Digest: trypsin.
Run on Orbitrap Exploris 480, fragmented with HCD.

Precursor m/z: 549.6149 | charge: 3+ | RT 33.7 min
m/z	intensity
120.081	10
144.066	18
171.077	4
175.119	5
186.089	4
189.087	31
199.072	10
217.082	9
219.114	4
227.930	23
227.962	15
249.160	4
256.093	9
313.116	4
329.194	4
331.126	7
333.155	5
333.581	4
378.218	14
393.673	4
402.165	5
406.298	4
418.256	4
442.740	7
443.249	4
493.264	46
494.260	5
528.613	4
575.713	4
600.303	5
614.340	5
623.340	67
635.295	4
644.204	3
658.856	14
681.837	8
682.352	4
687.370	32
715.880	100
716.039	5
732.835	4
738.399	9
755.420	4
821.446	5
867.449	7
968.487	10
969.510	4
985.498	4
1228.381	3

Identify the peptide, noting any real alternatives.
1. DTGGAFLTEGGGVRGPR [near certain]

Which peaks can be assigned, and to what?
Imm-F	120.081
y1	175.119
GGA internal	186.089
a2	189.087
b2-H2O	199.072
b2	217.082
AF internal	219.114
b3-H2O	256.093
b4-H2O	313.116
y3	329.194
b4	331.126
GGAF internal	333.155
y8 2+	378.218
b5	402.165
y9 2+	442.740
y10 2+	493.264
y12-H2O 2+	614.340
y12 2+	623.340
y13 2+	658.856
y14 2+	687.370
y15 2+	715.880
y8-NH3	738.399
y9-NH3	867.449
y10-NH3	968.487